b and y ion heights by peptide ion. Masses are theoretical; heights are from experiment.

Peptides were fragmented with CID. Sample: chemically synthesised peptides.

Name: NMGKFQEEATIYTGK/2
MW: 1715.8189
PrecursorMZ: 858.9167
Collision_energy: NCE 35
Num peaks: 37
246.091 4 b2
303.112 8 b3
305.182 19 y3
377.211 2 y7^2
418.192 2 b7^2
431.207 10 b4
468.245 55 y4
482.713 4 b8^2
506.253 4 y9^2
518.232 5 b9^2
568.756 5 b10^2
570.283 4 y10^2
578.276 22 b5
581.329 23 y5
625.298 6 b11^2
682.377 27 y6
706.334 14 b6
707.864 22 y12^2
736.375 78 y13^2
753.414 28 y7
757.353 6 b13^2
785.864 21 b14^2
835.377 27 b7
882.457 34 y8
964.419 13 b8
1011.499 49 y9
1035.456 12 b9
1136.504 12 b10
1139.558 51 y10
1249.588 31 b11
1286.626 100 y11
1412.651 16 b12
1414.721 8 y12
1471.743 14 y13
1513.699 7 b13
1570.721 7 b14
1602.783 1 y14

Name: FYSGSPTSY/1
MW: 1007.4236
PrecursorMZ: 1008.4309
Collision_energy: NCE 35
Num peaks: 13
311.139 1 b2
370.161 2 y3
398.171 1 b3
455.193 1 b4
467.214 100 y4
542.225 6 b5
554.246 8 y5
611.267 10 y6
639.277 2 b6
698.299 35 y7
740.325 11 b7
827.357 20 b8
861.362 3 y8

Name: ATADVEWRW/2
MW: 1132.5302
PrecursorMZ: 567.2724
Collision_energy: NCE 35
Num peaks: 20
173.092 10 b2
205.097 22 y1
244.129 5 b3
359.156 19 b4
361.198 25 y2
388.198 3 y5^2
445.711 1 y6^2
458.225 51 b5
465.227 26 b8^2
481.230 29 y7^2
531.754 13 y8^2
547.278 58 y3
587.267 21 b6
676.320 100 y4
773.346 10 b7
775.389 31 y5
890.416 27 y6
929.448 69 b8
961.453 46 y7
1062.500 1 y8

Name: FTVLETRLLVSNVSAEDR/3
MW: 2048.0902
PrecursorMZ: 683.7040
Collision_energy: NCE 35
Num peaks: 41
210.098 1 y3^2
249.123 2 b2
289.132 1 y5^2
290.146 3 y2
338.667 5 y6^2
348.192 2 b3
395.688 5 y7^2
419.188 7 y3
424.237 5 b7^2
439.204 4 y8^2
461.276 2 b4
488.738 8 y9^2
490.226 13 y4
537.321 28 b9^2
545.280 4 y10^2
577.258 76 y5
586.856 26 b10^2
590.318 4 b5
630.372 11 b11^2
676.326 16 y6
687.393 3 b12^2
691.366 1 b6
730.397 9 y13^2
736.927 100 b13^2
780.443 19 b14^2
790.369 18 y7
794.918 11 y14^2
815.962 8 b15^2
847.467 5 b7
851.460 9 y15^2
877.401 35 y8
880.483 14 b16^2
900.994 28 y16^2
951.518 13 y17^2
960.551 20 b8
976.469 24 y9
1073.635 12 b9
1089.553 2 y10
1172.704 8 b10
1259.736 1 b11
1373.779 1 b12

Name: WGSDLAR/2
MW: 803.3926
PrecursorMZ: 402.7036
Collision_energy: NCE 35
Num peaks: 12
175.119 32 y1
244.108 50 b2
246.156 100 y2
281.153 1 y5^2
331.140 15 b3
359.240 90 y3
446.167 17 b4
474.267 29 y4
559.251 4 b5
561.299 97 y5
618.321 80 y6
630.288 3 b6